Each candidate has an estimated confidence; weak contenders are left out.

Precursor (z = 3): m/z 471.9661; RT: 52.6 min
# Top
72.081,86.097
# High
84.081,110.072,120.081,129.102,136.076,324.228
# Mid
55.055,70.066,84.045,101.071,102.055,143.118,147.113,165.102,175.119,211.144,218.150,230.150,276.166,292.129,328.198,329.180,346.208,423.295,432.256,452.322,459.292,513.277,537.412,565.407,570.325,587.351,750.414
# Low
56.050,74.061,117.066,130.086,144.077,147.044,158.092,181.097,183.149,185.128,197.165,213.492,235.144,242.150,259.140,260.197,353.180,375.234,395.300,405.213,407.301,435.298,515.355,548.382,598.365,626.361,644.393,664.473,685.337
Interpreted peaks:
y1 +K 147.113
y1²⁺ 74.061
y2 +A 218.150
y3 +Q 346.208
y4 +I 459.292
y4²⁺ 230.150
y5 +Q 587.351
y6 +Y 750.414
b4 452.322
b5 +L 565.407
b6 +V 664.473
y1-H2O 129.102
y1-NH3 130.086
y3-H2O 328.198
y3-NH3 329.180
y5-NH3 570.325
b4-NH3 435.298
b5-NH3 548.382
b6-NH3²⁺ 324.228
a5 537.412
internal LP-CO 183.149
internal LP 211.144
internal QI 242.150
internal YQ 292.129
internal YQI 405.213
internal PLLV 423.295
P immonium 70.066
V immonium 72.081
Q-NH3 immonium 84.045
K-NH3 immonium 84.081
L/I immonium 86.097
Q immonium 101.071
Y immonium 136.076
Best match: KLPLLVYQIQAK (very high)
PTMs: none; Formula: C68H116N16O16; Calculated monoisotopic mass: 1412.8755 Da; Matched intensity: 71%; Backbone bonds with an ion: 8 of 11; Protein: Proline--tRNA ligase (proS, A0ABM9MRV8); Protein positions: 127-138; Species: Fructobacillus tropaeoli; Stretches of unproven order: K1-L4
Apparently also in the isolation window: ERVQLFEGVVIK (3+), giving y2 260.197, b4 513.277, y5 515.355, b5 626.361, y6 644.393

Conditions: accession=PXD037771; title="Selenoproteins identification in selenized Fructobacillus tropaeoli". The sample was taken from Fructobacillus tropaeoli. Cell-free extract separated by SEC (Superdex 200) with ICP-MS detection of Se; main peak collected, reduced (DTT), alkylated (iodoacetamide), trypsin digested on filter; nanoLC C18 90 min gradient, Q Exactive HF MS/MS. Digestion enzyme: trypsin. Recorded with HCD fragmentation (instrument: Q Exactive HF).